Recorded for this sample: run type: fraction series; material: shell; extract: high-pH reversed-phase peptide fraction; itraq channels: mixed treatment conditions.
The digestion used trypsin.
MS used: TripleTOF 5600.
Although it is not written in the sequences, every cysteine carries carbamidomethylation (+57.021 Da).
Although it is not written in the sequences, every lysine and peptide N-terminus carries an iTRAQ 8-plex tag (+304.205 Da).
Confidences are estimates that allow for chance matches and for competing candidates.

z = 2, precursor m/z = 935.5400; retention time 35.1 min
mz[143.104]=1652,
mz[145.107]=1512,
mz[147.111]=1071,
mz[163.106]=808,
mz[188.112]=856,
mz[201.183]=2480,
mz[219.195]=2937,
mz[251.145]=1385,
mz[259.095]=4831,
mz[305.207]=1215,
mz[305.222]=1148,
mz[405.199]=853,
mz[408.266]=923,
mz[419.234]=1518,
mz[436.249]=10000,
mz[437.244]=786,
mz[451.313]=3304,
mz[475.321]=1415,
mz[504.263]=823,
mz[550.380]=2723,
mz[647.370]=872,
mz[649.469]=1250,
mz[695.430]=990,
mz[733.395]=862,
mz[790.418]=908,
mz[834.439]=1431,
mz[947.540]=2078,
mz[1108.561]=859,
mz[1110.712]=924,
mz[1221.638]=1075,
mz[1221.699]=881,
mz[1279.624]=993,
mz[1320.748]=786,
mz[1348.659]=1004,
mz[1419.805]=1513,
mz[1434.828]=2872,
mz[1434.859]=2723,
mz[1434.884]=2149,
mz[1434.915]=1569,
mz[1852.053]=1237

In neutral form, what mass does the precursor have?
By the relation M = (m/z − 1.00728) × 2, M is 1869.065 Da.

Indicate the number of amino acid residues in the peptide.
Number of residues: 11.

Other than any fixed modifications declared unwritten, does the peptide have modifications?
No modifications to list.

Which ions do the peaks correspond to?
y1 +K = 451.313; y2 +V = 550.380; y3 +V = 649.469; y7 = 1110.712; y10 +PNI = 1434.859; b1 +M = 436.249; b3 +PN = 647.370; b7 = 1108.561; b8 +L = 1221.638; b9 +V = 1320.748; b10 +V = 1419.805; a1 = 408.266; intact tag = 305.207

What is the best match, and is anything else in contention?
MPNIYNALVVK
Match confidence: almost certain

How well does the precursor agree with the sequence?
The m/z should be 935.5577 in theory, so the error is -18.9 ppm.

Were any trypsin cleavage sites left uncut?
It has none.

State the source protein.
H(+)-transporting two-sector ATPase (Ahy_A02g008531, A0A445EF65), residues 1 to 11 (other genes whose proteins hold it: 9).